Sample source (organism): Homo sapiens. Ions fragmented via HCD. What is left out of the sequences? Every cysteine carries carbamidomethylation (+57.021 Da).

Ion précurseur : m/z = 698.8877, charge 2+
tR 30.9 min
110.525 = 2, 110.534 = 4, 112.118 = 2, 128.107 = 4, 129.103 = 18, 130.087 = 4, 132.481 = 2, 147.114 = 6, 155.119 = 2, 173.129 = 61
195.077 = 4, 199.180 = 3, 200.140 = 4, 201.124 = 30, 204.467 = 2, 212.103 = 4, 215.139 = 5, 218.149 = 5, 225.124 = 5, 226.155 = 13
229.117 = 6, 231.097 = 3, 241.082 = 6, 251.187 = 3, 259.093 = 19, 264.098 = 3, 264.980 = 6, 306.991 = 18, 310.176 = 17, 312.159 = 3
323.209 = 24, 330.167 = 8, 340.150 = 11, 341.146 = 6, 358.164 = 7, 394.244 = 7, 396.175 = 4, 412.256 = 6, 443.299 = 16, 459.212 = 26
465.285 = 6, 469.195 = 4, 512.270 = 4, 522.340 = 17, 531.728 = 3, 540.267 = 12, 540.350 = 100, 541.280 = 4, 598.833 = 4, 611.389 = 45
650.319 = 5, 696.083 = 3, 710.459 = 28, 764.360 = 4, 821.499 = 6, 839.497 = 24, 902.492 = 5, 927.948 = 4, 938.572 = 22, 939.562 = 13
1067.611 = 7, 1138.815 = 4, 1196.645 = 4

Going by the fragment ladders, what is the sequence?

Since the precursor at m/z 698.8877 has charge 2+, its neutral mass is 1395.761 Da.

y ladder, starting at 19.018 for water plus a proton, read from the C-terminus:
y1 147.114: +128.096 = K
y2 218.149: +71.035 = A
y4 443.299: +225.150 = maybe K + P; order not shown
y5 540.350: +97.051 = P
y6 611.389: +71.039 = A
y7 710.459: +99.070 = V
y8 839.497: +129.038 = E
y9 938.572: +99.075 = V
y10 1067.611: +129.039 = E
y11 1196.645: +129.034 = E
What is left from the last y ion to MH+: 200.12 = maybe L/I + S, or T + V; order not shown

b ladder from the N-terminus, baseline proton = 1.007:
b2 201.124: +200.117 = maybe L/I + S, or T + V; order not shown
b3 330.167: +129.043 = E
b4 459.212: +129.045 = E

That gives [gap 200.117]EEVEVAP[gap 225.150]AK; these steps do not settle the rest.

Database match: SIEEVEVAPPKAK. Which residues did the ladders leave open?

- SI: calculated 200.116, observed 200.117
- PK: calculated 225.148, observed 225.150
The whole peptide comes to 1395.761 Da, against 1395.761 measured.

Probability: 0.99
What each peak is:
m/z 129.103: y1-H2O+
m/z 130.087: y1-NH3+
m/z 147.114: y1+
m/z 173.129: a2+
m/z 200.140: y2-H2O+
m/z 201.124: b2+
m/z 218.149: y2+
m/z 226.155: int(PK)
m/z 229.117: int(EV)
m/z 231.097: int(EE-CO)
m/z 241.082: int(EE-H2O)
m/z 259.093: int(EE)
m/z 312.159: b3-H2O+
m/z 323.209: int(PPK)
m/z 330.167: b3+
m/z 340.150: int(EEV-H2O)
m/z 358.164: int(EEV)
m/z 394.244: int(APPK)
m/z 443.299: y4+
m/z 459.212: b4+
m/z 540.267: b5-H2O+
m/z 540.350: y5+
m/z 598.833: y11++
m/z 611.389: y6+
m/z 710.459: y7+
m/z 821.499: y8-H2O+
m/z 839.497: y8+
m/z 938.572: y9+
m/z 1067.611: y10+
m/z 1196.645: y11+